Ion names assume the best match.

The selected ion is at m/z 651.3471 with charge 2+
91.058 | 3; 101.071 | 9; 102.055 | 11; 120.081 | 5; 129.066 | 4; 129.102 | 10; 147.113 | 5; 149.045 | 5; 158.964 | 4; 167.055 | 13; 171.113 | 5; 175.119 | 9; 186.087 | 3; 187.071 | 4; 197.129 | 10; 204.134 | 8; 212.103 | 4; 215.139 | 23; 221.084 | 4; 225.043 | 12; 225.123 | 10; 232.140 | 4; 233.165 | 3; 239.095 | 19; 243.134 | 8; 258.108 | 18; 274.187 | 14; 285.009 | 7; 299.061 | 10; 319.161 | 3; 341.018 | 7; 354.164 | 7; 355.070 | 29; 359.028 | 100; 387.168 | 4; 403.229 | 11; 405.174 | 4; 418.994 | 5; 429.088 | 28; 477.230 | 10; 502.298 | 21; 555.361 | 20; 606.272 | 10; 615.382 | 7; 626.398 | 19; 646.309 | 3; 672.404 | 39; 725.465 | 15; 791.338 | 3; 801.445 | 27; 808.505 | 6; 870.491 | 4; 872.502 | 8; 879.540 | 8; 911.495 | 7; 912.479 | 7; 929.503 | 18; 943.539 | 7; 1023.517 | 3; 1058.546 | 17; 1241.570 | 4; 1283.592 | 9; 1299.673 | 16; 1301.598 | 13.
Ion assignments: y1 +R at 175.12, y5 at 555.36, y6 +A at 626.40, y7 +V at 725.47, y8 +M(+15.99) at 872.50, y9 +A at 943.54, y8-CH4SO at 808.51, y9-CH4SO at 879.54, b3-H2O at 212.10, imm E at 102.06
Proposed peptide: ATGEAM(+15.99)VAPLGLR
Confidence: 90%
Could also be: nothing close
Modifications: oxidation on M6
Formula: C55H96N16O18S
Error: -1.0 ppm
Explained intensity: 14%
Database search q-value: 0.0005
Organism: Candidatus Nitrosocaldus
Neutral mass: 1300.680 Da
Order not fixed by the main ion series: A1-E4, P9-L12
Further peaks fit a co-eluting peptide: ELEQEGIVEVR (2+, m/z 650.84): b2 at 243.13, y2 at 274.19, y3 at 403.23, y4 at 502.30, y5 at 615.38, y6 at 672.40, y7 at 801.45, y8 at 929.50, y9 at 1058.55

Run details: Species of origin: Candidatus Nitrosocaldus cavascurensis. Sample details: material: cell membrane fraction; medium: freshwater medium with 1 mM ammonium chloride and 1 mM pyruvate; setting: bioreactor batch culture at 68 °C, pH 7.0; extract: n-dodecyl-beta-D-maltoside solubilized membrane proteins, blue-native PAGE gel bands. Peptides were produced with trypsin as the protease. Data acquired on Q Exactive HF. Where isotope peaks gave a fragment's charge, it was converted to its singly charged m/z.